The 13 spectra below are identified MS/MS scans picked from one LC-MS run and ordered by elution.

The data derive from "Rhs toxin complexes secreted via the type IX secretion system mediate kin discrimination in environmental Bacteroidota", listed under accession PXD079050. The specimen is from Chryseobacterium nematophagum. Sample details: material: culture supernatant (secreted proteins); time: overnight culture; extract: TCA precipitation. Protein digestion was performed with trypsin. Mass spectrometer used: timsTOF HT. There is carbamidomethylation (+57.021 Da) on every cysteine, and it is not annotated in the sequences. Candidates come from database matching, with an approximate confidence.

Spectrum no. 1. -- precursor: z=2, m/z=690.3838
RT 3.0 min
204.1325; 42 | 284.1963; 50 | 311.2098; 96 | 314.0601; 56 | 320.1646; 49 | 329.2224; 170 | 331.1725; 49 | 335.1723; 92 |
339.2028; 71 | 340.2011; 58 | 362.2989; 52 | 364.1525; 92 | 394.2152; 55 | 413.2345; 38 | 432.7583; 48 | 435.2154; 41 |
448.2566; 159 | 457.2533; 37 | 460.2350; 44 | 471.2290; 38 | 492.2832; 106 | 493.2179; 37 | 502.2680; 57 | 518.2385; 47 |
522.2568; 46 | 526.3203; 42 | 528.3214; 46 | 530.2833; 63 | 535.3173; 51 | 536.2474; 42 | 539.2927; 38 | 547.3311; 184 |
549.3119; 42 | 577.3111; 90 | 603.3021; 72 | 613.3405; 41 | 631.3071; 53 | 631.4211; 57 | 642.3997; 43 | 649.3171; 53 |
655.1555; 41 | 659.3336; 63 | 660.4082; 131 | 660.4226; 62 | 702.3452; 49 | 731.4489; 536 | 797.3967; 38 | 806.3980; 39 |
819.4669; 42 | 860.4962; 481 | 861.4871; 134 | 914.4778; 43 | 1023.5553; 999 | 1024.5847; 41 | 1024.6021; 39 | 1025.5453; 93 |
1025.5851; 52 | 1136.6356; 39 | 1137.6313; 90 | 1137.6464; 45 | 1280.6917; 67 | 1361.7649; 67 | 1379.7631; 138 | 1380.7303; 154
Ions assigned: 204.1325 [y2 +GK], 335.1723 [y3 +M], 448.2566 [y4 +I], 547.3311 [y5 +V], 660.4082 [y6 +I], 731.4489 [y7 +A], 860.4962 [y8 +E], 1023.5553 [y9 +Y], 1136.6356 [y10 +I], 1280.6917 [y12 +GS], 649.3171 [b6], 339.2028 [b4-18], 502.2680 [b5-18], 631.3071 [b6-18], 702.3452 [b7-18], 1379.7631 [precursor], 284.1963 [internal AIV], 364.1525 [internal YEA], 1137.6464 [y10 M+1]
Peptide matches:
1. VGSIYEAIVIMGK, 99%
Calculated mass: 1378.7530 Da; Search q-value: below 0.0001; From protein: DNA-directed RNA polymerase subunit omega (D1631_04140, A0A3M7LEW8); Organism: Chryseobacterium nematophagum

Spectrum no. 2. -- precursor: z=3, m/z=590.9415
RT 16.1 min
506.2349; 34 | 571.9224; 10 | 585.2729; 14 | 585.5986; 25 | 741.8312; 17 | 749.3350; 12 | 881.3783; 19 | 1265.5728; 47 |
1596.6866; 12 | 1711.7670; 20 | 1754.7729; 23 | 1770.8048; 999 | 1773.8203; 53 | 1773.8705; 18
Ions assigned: 881.3783 [y9], 1265.5728 [y12 +NNR], 506.2349 [b4], 741.8312 [b14^2+], 1596.6866 [b15 +N], 749.3350 [y7-18], 1770.8048 [precursor]
Peptide matches:
1. RSFDNNRGGGSYGNNR, 90%
Calculated mass: 1769.7942 Da; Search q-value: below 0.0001; From protein: RNA-binding protein (D1631_10345, A0A3M7TI25); Organism: Chryseobacterium nematophagum

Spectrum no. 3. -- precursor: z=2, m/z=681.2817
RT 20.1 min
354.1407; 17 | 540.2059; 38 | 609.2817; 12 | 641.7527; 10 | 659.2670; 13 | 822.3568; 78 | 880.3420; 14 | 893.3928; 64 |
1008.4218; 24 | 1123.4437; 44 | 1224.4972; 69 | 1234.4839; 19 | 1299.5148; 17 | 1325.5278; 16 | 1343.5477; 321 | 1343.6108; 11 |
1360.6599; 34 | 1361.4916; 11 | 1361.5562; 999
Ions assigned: 822.3568 [y6], 893.3928 [y7 +A], 1008.4218 [y8 +D], 1123.4437 [y9 +D], 1224.4972 [y10 +T], 354.1407 [b3 +HTD], 540.2059 [b5 +DA], 880.3420 [b8 +PNE], 1361.5562 [precursor]
Peptide matches:
1. HTDDAPNECFR, 99%
Calculated mass: 1360.5466 Da; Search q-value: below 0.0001

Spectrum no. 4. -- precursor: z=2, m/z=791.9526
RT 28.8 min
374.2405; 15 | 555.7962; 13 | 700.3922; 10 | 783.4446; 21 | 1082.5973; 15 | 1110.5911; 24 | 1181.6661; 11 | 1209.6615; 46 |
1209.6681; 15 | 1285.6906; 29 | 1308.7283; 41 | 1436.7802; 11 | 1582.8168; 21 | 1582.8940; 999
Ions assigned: 374.2405 [y3 +VQK], 1285.6906 [y12], 1110.5911 [b11], 555.7962 [b11^2+], 1209.6615 [b12 +V], 1308.7283 [b13 +V], 1436.7802 [b14 +Q], 1082.5973 [a11], 1181.6661 [a12], 783.4446 [precursor-17^2+], 1582.8940 [precursor]
Peptide matches:
1. LAIPSRGDNSVVVQK, 90%
Calculated mass: 1581.8839 Da; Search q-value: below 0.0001

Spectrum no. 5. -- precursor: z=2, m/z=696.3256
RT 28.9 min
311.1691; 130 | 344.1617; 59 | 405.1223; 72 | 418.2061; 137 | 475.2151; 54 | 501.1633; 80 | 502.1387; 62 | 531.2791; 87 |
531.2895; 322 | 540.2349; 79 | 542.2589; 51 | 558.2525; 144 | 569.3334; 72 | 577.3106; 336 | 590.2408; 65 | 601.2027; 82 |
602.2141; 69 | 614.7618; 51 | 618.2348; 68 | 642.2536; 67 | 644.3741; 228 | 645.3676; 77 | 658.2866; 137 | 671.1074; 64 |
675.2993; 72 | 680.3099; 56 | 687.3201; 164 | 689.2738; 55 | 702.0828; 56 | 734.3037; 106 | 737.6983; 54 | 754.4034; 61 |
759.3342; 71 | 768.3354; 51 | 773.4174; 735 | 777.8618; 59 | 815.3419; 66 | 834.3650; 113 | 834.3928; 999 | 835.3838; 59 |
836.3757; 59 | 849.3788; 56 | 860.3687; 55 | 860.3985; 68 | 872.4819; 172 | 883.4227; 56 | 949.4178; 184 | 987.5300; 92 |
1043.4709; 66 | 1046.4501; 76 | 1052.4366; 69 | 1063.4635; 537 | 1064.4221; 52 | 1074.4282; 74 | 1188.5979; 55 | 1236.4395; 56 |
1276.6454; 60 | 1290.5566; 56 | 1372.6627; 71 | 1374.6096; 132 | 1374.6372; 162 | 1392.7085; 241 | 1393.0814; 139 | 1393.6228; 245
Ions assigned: 577.3106 [y5], 834.3928 [y7 +PC], 949.4178 [y8 +D], 475.2151 [y8^2+], 1063.4635 [y9 +N], 558.2525 [b5], 815.3419 [b7 +PC], 311.1691 [b3-18], 687.3201 [precursor-18^2+]
Peptide matches:
1. NTINDPCPTGFR, 90%
Calculated mass: 1390.6299 Da; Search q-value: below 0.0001; From protein: Uncharacterized protein (D1632_12210, A0A3M7L6M1); Organism: Chryseobacterium nematophagum
Looks chimeric with: SDDSNVEIIENR (2+, m/z 695.83): 405.1223 [b4], 418.2061 [y3], 531.2895 [y4], 618.2348 [b6], 644.3741 [y5], 773.4174 [y6], 860.3687 [b8], 872.4819 [y7]

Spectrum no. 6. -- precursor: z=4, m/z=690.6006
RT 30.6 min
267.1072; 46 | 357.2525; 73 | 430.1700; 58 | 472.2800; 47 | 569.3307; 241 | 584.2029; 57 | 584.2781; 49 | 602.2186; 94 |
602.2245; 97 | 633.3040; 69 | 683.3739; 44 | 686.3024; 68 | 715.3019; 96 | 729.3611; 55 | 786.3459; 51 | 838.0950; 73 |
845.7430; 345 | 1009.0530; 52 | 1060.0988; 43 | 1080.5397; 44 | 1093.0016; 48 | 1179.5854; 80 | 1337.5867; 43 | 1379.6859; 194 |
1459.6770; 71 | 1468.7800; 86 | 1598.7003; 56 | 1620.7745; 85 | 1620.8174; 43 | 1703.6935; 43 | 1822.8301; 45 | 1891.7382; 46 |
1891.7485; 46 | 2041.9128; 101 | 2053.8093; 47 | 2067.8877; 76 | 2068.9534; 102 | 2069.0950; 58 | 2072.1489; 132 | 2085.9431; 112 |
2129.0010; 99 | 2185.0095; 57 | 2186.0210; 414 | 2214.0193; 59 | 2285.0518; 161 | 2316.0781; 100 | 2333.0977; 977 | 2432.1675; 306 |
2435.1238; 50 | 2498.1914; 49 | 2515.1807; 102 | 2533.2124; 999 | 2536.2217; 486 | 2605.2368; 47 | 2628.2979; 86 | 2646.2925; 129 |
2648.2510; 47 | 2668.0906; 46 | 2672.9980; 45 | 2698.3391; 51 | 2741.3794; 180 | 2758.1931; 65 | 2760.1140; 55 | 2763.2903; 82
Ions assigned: 1468.7800 [y13], 2129.0010 [y19], 2186.0210 [y20 +G], 2333.0977 [y21 +F], 2432.1675 [y22 +V], 2533.2124 [y23 +T], 2646.2925 [y24 +I], 2316.0781 [y21-17], 2515.1807 [y23-18], 2628.2979 [y24-18]
Peptide matches:
1. LITVFGCGGDRDHSKRPEMGNIATK, 90%
Calculated mass: 2758.3643 Da; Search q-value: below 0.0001; From protein: UDP-N-acetylmuramoyl-L-alanyl-D-glutamate--2,6-diaminopimelate ligase (murE, A0A3M7TEN1); Organism: Chryseobacterium nematophagum

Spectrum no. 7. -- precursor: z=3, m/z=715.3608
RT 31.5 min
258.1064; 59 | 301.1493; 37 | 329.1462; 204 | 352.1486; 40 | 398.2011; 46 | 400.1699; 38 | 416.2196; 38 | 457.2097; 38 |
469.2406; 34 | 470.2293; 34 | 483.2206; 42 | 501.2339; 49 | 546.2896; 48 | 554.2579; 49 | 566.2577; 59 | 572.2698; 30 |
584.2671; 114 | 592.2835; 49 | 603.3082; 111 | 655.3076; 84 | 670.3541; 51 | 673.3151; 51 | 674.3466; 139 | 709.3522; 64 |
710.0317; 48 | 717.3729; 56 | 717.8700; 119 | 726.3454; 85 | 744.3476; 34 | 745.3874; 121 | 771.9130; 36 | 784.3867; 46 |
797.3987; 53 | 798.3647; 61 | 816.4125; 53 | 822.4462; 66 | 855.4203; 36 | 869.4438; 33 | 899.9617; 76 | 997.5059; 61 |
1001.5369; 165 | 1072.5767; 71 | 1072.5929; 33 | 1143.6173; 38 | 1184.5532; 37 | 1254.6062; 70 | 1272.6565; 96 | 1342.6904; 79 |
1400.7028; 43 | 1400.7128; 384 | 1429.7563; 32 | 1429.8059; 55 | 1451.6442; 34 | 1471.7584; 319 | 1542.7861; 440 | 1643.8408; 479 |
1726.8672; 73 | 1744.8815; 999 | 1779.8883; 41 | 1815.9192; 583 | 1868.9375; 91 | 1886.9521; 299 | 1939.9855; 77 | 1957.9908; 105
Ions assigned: 546.2896 [y6], 603.3082 [y7 +G], 674.3466 [y8 +A], 745.3874 [y9 +A], 816.4125 [y10 +A], 1001.5369 [y12 +KG], 1072.5767 [y13 +A], 1143.6173 [y14 +A], 1272.6565 [y15 +E], 1400.7128 [y17 +GA], 1471.7584 [y18 +A], 1542.7861 [y19 +A], 1643.8408 [y20 +T], 1744.8815 [y21 +T], 1815.9192 [y22 +A], 1886.9521 [y23 +A], 1957.9908 [y24 +A], 258.1064 [b3 +DAA], 329.1462 [b4 +A], 501.2339 [b6 +AT], 673.3151 [b8 +TA], 744.3476 [b9 +A], 855.4203 [y11-18], 1726.8672 [y21-18], 899.9617 [y22-17^2+], 1868.9375 [y23-18], 1939.9855 [y24-18], 483.2206 [b6-18], 584.2671 [b7-18], 655.3076 [b8-18], 726.3454 [b9-18], 1254.6062 [b15-17], 301.1493 [a4], 709.3522 [precursor-18^3+]
Peptide matches:
1. DAAAATTAAGAEAAKGAAAGAADAAK, 99%
Calculated mass: 2143.0505 Da; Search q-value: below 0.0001; From protein: Entericidin EcnAB (D1631_01545, A0A3M7TBW9); Organism: Chryseobacterium nematophagum

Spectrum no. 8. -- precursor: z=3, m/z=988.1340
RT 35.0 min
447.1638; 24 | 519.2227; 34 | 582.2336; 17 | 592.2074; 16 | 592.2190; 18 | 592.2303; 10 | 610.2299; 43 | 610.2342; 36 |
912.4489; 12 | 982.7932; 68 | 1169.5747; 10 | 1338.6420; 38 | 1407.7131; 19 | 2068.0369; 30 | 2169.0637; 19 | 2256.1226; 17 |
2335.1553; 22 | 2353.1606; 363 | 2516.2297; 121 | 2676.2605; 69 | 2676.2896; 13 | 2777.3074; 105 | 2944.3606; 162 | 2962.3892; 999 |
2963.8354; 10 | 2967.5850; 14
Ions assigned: 1407.7131 [y12], 912.4489 [y16^2+], 2068.0369 [y18 +MI], 2169.0637 [y19 +T], 2256.1226 [y20 +S], 2353.1606 [y21 +P], 2516.2297 [y22 +Y], 2676.2605 [y23 +C], 1338.6420 [y23^2+], 2777.3074 [y24 +T], 447.1638 [b4], 610.2299 [b5 +Y], 2335.1553 [y21-18], 592.2190 [b5-18], 582.2336 [a5], 2962.3892 [precursor]
Peptide matches:
1. ANTCYPSTMIITSDHDDRVVPAHSFK, 90%
Calculated mass: 2961.3749 Da; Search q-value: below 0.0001

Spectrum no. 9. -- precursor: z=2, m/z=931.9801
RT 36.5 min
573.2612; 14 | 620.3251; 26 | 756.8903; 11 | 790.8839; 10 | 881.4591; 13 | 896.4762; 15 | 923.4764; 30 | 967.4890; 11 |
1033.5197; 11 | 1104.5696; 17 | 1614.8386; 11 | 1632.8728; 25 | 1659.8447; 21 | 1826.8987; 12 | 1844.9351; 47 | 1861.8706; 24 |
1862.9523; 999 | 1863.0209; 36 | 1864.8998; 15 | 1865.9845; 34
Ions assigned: 620.3251 [y6], 896.4762 [y8 +YL], 1033.5197 [y9 +H], 1104.5696 [y10 +A], 1632.8728 [y15], 881.4591 [y16^2+ +E], 967.4890 [b9], 1659.8447 [b15], 1614.8386 [y15-18], 756.8903 [b14-18^2+], 923.4764 [precursor-17^2+], 1862.9523 [precursor]
Peptide matches:
1. TEKESAIAHYLSTVEGK, 90%
Calculated mass: 1861.9422 Da; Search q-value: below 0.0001

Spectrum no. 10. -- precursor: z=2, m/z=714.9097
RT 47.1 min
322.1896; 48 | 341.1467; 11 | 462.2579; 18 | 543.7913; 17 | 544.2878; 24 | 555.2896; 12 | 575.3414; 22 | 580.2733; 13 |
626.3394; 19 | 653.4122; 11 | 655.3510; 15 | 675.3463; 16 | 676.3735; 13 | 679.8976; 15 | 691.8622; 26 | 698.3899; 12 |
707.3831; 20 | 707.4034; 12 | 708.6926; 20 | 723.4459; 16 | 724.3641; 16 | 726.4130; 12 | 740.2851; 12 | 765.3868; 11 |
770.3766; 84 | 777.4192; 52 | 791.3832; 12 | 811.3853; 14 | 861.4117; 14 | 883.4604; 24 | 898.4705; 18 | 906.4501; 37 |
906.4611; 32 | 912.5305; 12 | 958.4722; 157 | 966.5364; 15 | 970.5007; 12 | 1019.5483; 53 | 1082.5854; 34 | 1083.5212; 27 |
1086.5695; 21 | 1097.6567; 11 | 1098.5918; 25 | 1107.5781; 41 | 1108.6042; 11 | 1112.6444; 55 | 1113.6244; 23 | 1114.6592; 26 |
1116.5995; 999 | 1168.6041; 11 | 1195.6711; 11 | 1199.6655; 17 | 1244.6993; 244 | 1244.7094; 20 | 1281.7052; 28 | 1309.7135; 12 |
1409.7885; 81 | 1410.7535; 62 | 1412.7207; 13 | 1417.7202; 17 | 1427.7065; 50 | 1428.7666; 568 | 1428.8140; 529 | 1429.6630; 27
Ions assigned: 462.2579 [y4], 575.3414 [y5 +L], 777.4192 [y7 +AM], 906.4611 [y8 +E], 1019.5483 [y9 +I], 1116.5995 [y10 +P], 1244.6993 [y11 +K], 723.4459 [b7], 1082.5854 [b10 +MLD], 1195.6711 [b11 +L], 1098.5918 [y10-18], 1428.8140 [precursor], 655.3510 [internal PIEAML]
Peptide matches:
1. ALKPIEAMLDLSK, 99%
Calculated mass: 1427.8058 Da; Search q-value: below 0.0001; From protein: Quinolinate synthase (nadA, A0A3M7L5C0); Organism: Chryseobacterium nematophagum

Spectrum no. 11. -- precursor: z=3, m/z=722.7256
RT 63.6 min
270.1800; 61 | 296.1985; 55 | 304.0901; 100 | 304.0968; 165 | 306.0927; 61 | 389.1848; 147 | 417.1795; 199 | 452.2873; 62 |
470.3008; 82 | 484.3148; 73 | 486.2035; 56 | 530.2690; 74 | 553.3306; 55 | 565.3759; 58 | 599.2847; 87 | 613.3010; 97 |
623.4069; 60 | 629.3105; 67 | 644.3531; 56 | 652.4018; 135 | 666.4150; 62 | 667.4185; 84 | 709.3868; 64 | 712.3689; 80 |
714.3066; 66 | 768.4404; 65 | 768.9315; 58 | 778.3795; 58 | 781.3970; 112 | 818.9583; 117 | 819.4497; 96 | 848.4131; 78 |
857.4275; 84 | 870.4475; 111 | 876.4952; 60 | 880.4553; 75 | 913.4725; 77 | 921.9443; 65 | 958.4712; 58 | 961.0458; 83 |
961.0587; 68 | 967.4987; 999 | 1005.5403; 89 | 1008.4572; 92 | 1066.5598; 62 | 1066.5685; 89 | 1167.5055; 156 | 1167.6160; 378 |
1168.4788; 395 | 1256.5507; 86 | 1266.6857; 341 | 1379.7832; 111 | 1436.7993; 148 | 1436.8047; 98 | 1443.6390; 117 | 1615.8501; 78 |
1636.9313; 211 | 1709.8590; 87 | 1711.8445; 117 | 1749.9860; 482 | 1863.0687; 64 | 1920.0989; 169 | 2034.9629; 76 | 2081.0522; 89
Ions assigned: 870.4475 [y7], 967.4987 [y8 +P], 1066.5685 [y9 +V], 1167.6160 [y10 +T], 1266.6857 [y11 +V], 1379.7832 [y12 +I], 1436.7993 [y13 +G], 768.4404 [y14^2+ +V], 1636.9313 [y15 +T], 818.9583 [y15^2+], 1749.9860 [y16 +L], 1863.0687 [y17 +I], 1920.0989 [y18 +G], 304.0968 [b3 +DMG], 417.1795 [b4 +I], 530.2690 [b5 +L], 613.3010 [b6-18], 712.3689 [b7-18], 389.1848 [a4], 270.1800 [internal VGI]
Peptide matches:
1. DMGILTVGIVTVPFSFEGKR, 99%
Calculated mass: 2165.1555 Da; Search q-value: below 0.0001; From protein: Cell division protein FtsZ (ftsZ, A0A3M7TC26); Organism: Chryseobacterium nematophagum

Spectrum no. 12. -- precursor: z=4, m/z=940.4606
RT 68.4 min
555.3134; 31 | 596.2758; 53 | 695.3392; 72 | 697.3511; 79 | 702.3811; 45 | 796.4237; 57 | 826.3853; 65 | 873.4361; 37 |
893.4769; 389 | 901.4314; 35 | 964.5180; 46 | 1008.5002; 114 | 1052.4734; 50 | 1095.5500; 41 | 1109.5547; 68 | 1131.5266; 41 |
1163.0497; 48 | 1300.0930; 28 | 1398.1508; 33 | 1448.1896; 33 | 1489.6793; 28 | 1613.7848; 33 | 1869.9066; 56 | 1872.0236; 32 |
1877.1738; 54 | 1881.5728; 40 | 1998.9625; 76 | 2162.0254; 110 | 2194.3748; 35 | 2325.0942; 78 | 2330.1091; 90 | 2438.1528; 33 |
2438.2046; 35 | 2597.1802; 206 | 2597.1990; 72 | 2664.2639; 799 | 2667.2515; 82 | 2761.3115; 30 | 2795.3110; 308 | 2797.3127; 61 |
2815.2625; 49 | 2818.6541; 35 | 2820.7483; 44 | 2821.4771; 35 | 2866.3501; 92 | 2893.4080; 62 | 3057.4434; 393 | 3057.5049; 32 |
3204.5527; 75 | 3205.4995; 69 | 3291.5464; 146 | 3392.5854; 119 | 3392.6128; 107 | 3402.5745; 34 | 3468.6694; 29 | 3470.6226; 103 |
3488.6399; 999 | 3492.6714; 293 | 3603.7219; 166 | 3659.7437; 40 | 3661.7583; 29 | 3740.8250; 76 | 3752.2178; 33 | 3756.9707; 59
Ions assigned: 697.3511 [y6], 796.4237 [y7 +V], 893.4769 [y8 +P], 1008.5002 [y9 +D], 1109.5547 [y10 +T], 1613.7848 [y14], 2162.0254 [y18], 2325.0942 [y19 +Y], 1163.0497 [y19^2+], 2438.1528 [y20 +L], 2664.2639 [y22 +PE], 2795.3110 [y23 +M], 1398.1508 [y23^2+], 3057.4434 [y25 +YV], 3204.5527 [y26 +F], 3291.5464 [y27 +S], 3392.5854 [y28 +T], 1131.5266 [y28^3+], 901.4314 [y30^4+ +LP], 3659.7437 [y31 +G], 555.3134 [b6], 702.3811 [b7 +F], 964.5180 [b9 +YV], 1095.5500 [b10 +M], 1998.9625 [b17], 2866.3501 [b24], 596.2758 [internal PTSFY], 695.3392 [internal PTSFYV]
Peptide matches:
1. VGLPTSFYVMPELYYTHFKNDFTDPVSNTTFK, 99%
Calculated mass: 3757.8014 Da; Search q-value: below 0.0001

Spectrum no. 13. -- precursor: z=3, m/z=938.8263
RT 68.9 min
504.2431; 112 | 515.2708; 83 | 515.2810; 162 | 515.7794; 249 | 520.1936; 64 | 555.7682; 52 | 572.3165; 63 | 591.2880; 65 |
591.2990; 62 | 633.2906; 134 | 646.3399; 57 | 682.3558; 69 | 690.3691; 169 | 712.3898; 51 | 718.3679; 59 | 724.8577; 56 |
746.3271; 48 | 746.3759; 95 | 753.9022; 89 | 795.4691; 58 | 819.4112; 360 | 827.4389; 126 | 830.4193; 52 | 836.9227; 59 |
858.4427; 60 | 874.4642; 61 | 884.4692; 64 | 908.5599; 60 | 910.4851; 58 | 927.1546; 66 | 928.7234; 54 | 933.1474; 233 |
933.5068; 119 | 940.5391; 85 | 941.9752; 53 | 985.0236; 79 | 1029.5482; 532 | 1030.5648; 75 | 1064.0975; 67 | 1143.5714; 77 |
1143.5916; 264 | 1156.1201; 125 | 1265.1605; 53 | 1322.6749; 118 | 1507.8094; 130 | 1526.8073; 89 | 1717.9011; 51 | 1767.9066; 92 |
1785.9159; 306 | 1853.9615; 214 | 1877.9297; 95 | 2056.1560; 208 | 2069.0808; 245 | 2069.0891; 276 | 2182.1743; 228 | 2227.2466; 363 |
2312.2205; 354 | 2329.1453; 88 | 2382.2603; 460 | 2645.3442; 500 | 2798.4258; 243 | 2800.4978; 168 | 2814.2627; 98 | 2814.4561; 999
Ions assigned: 591.2990 [y5], 690.3691 [y6 +V], 819.4112 [y7 +E], 1029.5482 [y9 +PI], 515.2810 [y9^2+], 1143.5916 [y10 +N], 724.8577 [y13^2+ +GTF], 1717.9011 [y16 +VGL], 2069.0891 [y19 +TLH], 2182.1743 [y20 +I], 1156.1201 [y21^2+ +E], 2382.2603 [y22 +A], 1265.1605 [y23^2+ +F], 1322.6749 [y24^2+ +D], 504.2431 [b5], 633.2906 [b6 +E], 746.3759 [b7 +I], 712.3898 [b14^2+], 1785.9159 [b17 +TFN], 941.9752 [b18^2+ +P], 753.9022 [b15-18^2+], 827.4389 [b16-18^2+], 1767.9066 [b17-18], 884.4692 [b17-18^2+], 933.1474 [precursor-17^3+], 2814.4561 [precursor]
Peptide matches:
1. GIDFAEITLHVGLGTFNPIEVEDLSK, 99%
Calculated mass: 2813.4487 Da; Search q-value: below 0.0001; From protein: S-adenosylmethionine:tRNA ribosyltransferase-isomerase (queA, A0A3M7LDS9); Organism: Chryseobacterium nematophagum